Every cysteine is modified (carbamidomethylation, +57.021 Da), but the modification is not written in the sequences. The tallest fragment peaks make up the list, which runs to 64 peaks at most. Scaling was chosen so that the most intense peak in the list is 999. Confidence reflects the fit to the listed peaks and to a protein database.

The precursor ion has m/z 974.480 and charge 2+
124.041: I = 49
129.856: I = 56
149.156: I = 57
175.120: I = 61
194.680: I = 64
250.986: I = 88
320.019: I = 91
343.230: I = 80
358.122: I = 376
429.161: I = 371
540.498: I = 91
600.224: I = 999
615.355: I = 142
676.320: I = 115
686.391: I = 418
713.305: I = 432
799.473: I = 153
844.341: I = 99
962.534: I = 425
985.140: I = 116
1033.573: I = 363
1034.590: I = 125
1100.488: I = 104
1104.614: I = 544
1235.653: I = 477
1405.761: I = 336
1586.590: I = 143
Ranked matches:
1. [+42.0106]-DEAANGLMAAYLAQAGLAR (very high)
Formula: C83H134N24O28S
Cleavages seen: 12 of 18
Protein: Collectin-11 (COLEC11, Q9BWP8)
Location: 182-200
Stretches of unproven order: D1-A3, Q14-A18
What each peak is: y1 (175.120) | b3 (358.122) | b4 (429.161) | b6 (600.224) | y6 (615.355) | y7 (686.391) | b7 (713.305) | y8 (799.473) | b8 (844.341) | y9 (962.534) | y10 (1033.573) | y11 (1104.614) | y12 (1235.653) | y14 (1405.761)

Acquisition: Biological source: Homo sapiens. Digestion enzyme: trypsin. How were the ions fragmented? By HCD.